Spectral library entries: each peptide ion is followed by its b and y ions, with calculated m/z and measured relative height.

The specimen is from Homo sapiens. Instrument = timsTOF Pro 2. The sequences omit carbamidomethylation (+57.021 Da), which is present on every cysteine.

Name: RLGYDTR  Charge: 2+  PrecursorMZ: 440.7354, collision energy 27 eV
(270.19 5) = b2
(276.17 77) = y2
(327.21 5) = b3
(490.28 12) = b4
(554.26 14) = y4
(605.30 100) = b5
(611.28 20) = y5
(706.35 12) = b6
(724.36 32) = y6

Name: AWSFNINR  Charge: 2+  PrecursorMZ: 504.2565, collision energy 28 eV
(258.12 4) = b2
(289.16 2) = y2
(345.16 4) = b3
(402.25 4) = y3
(516.29 15) = y4
(606.27 3) = b5
(663.36 13) = y5
(719.35 3) = b6
(750.39 100) = y6
(833.39 3) = b7
(936.47 4) = y7

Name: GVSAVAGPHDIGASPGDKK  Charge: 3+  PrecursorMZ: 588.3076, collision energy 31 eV
(244.13 18) = b3
(275.21 23) = y2
(315.17 19) = b4
(316.17 17) = y6++
(414.23 12) = b5
(447.26 10) = y4
(485.27 14) = b6
(494.26 10) = y10++
(542.29 2) = b7
(544.31 29) = y5
(562.79 13) = y11++
(566.79 7) = b13++
(611.31 10) = y12++
(631.34 5) = y6
(639.83 70) = y13++
(675.34 100) = y14++
(702.38 6) = y7
(724.88 90) = y15++
(759.40 21) = y8
(760.40 27) = y16++
(803.91 83) = y17++
(872.48 11) = y9
(891.43 4) = b10
(987.51 19) = y10
(1004.52 5) = b11
(1061.54 2) = b12
(1124.57 2) = y11
(1132.57 9) = b13
(1221.62 12) = y12
(1278.64 10) = y13
(1349.68 4) = y14

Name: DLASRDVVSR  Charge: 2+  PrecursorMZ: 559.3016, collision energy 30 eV
(229.12 100) = b2
(262.15 62) = y2
(361.22 67) = y3
(387.19 35) = b4
(460.29 56) = y4
(543.29 86) = b5
(575.31 56) = y5
(658.32 100) = b6
(757.38 43) = b7
(856.45 30) = b8
(943.48 11) = b9

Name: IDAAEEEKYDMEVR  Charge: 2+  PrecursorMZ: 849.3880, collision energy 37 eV
(274.19 100) = y2
(371.19 31) = b4
(629.28 57) = b6
(649.30 40) = y5
(758.32 64) = b7
(812.36 43) = y6
(940.46 52) = y7
(1069.50 30) = y8
(1164.51 73) = b10
(1198.54 33) = y9
(1523.66 31) = b13

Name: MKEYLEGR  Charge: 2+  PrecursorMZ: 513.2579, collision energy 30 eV
(232.14 7) = y2
(260.14 12) = b2
(361.18 5) = y3
(389.19 10) = b3
(474.27 8) = y4
(552.25 8) = b4
(637.33 31) = y5
(665.33 5) = b5
(766.37 100) = y6
(894.47 14) = y7

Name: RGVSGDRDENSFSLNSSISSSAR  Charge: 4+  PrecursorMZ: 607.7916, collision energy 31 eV
(229.13 7) = b5++
(246.16 1) = y2
(333.19 8) = y3
(420.22 37) = y4
(454.73 6) = y9++
(507.25 100) = y5
(543.75 13) = b10++
(572.28 3) = b6
(587.27 19) = b11++
(620.34 24) = y6
(660.80 16) = b12++
(704.32 39) = b13++
(707.37 9) = y7
(760.86 36) = b14++
(794.40 8) = y8
(817.88 14) = b15++
(861.40 9) = b16++
(904.91 12) = b17++
(908.44 4) = y9
(961.45 6) = b18++
(1021.53 5) = y10
(1086.49 4) = b10
(1108.56 2) = y11
(1342.66 4) = y13

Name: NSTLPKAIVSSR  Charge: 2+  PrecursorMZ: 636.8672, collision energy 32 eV
(202.08 24) = b2
(303.13 39) = b3
(416.21 27) = b4
(712.40 36) = b7
(857.52 100) = y8
(970.60 25) = y9
(1071.65 19) = y10

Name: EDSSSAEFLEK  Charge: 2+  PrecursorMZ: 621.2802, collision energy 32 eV
(245.08 18) = b2
(276.16 15) = y2
(332.11 22) = b3
(389.24 17) = y3
(419.14 16) = b4
(536.31 46) = y4
(577.21 21) = b6
(665.35 99) = y5
(706.25 12) = b7
(736.39 45) = y6
(823.42 100) = y7
(910.45 26) = y8
(966.41 11) = b9
(997.48 59) = y9
(1095.45 3) = b10
(1112.51 11) = y10

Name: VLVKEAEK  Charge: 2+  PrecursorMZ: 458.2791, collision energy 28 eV
(276.16 17) = y2
(347.19 28) = y3
(440.32 9) = b4
(476.24 36) = y4
(569.37 9) = b5
(604.33 37) = y5
(640.40 8) = b6
(703.40 100) = y6
(769.45 5) = b7
(816.48 33) = y7

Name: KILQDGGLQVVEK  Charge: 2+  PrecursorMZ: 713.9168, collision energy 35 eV
(276.16 81) = y2
(355.27 56) = b3
(375.22 63) = y3
(474.29 90) = y4
(483.33 91) = b4
(598.36 63) = b5
(602.35 82) = y5
(712.40 65) = b7
(715.43 47) = y6
(772.46 25) = y7
(825.48 85) = b8
(829.48 81) = y8
(944.50 99) = y9
(953.54 100) = b9
(1052.61 13) = b10
(1072.56 90) = y10
(1151.68 30) = b11
(1185.65 90) = y11
(1280.72 19) = b12
(1298.73 37) = y12